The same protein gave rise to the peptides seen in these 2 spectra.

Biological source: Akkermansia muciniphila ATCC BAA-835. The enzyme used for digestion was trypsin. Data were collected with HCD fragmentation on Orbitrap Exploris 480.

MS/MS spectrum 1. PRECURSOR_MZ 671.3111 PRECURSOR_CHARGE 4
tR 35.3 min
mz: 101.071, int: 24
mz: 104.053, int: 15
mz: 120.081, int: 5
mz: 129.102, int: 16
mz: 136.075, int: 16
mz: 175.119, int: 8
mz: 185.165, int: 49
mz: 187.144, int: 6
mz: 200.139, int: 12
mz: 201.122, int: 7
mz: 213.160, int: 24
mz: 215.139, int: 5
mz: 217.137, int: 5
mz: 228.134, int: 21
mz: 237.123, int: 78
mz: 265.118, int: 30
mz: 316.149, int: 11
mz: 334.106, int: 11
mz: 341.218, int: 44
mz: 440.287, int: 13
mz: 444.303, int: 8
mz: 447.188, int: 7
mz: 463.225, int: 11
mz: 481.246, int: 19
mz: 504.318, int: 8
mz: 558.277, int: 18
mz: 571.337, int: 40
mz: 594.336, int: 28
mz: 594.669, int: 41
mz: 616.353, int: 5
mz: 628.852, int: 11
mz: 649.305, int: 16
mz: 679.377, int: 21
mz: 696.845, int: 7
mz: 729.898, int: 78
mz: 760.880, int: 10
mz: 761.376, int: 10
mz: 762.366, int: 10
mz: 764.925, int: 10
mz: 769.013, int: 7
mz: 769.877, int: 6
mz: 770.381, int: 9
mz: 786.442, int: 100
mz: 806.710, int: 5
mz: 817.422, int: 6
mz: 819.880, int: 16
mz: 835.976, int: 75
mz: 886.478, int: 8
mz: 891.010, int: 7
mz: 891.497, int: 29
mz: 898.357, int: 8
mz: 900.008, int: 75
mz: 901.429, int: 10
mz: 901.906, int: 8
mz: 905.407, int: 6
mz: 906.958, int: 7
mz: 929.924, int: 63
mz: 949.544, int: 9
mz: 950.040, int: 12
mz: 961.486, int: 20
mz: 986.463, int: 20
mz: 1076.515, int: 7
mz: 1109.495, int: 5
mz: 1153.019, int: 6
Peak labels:
imm M 104.053
imm Y 136.075
y1 175.119
a2 237.123
b2 265.118
y6-H2O 2+ 316.149
SDM internal 334.106
LSDM internal 447.188
y5 463.225
y9 2+ 481.246
y6 649.305
y13 2+ 696.845
y14 2+ 762.366
y21 3+ 769.013
y22 3+ 806.710
y15 2+ 819.880
y17 2+ 929.924
y9 961.486
y18 2+ 986.463
y10 1076.515
y20 2+ 1109.495
y21 2+ 1153.019
Peptide call: TYLSDMIGYDMTSKDPSKWGSSGR [0.99]
Probable co-eluting peptide: IVQVITTDGILIEGDLRR (3+), giving b2 213.160, b3 341.218, b4 440.287, y3 444.303, y5 616.353

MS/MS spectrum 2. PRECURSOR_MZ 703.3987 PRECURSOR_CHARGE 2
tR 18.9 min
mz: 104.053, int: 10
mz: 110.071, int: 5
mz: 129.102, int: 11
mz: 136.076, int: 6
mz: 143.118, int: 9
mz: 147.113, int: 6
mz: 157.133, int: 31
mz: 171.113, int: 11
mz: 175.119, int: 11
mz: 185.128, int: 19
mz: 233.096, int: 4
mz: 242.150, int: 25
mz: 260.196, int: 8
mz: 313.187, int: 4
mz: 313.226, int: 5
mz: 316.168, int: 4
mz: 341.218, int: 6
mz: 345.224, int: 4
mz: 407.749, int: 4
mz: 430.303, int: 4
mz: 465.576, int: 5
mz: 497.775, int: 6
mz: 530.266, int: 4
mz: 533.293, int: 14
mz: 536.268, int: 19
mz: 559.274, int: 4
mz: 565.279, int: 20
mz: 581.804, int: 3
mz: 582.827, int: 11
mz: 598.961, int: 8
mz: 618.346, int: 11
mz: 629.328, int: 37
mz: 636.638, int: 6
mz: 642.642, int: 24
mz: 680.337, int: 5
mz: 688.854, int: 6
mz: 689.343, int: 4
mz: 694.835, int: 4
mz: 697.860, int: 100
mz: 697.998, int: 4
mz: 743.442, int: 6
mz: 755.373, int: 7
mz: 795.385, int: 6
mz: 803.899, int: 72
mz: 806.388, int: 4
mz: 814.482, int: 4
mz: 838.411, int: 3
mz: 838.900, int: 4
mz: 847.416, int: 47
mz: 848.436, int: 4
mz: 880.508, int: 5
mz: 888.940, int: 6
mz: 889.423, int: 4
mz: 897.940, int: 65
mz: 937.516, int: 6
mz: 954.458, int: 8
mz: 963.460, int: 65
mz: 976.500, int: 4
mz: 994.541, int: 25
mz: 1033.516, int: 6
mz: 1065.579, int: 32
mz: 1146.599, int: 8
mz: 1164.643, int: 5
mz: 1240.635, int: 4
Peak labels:
imm H 110.071
y1-H2O 129.102
a2 143.118
y1 147.113
b2 171.113
b3 242.150
y2 260.196
b4 341.218
y4 430.303
y10 2+ 497.775
y11 2+ 533.293
y12 2+ 582.827
y13 2+ 618.346
y7 743.442
b10 848.436
y9 937.516
b11 976.500
y10 994.541
b12 1033.516
y11 1065.579
b13 1146.599
y12 1164.643
Peptide call: GLAVAGGHNAQGILK [0.99]

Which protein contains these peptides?
Major facilitator superfamily MFS_1 (Amuc_1424, B2UKX3).

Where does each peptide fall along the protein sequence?
GLAVAGGHNAQGILK (128-142), TYLSDMIGYDMTSKDPSKWGSSGR (249-272).

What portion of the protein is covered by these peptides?
5% (39 of 850 residues).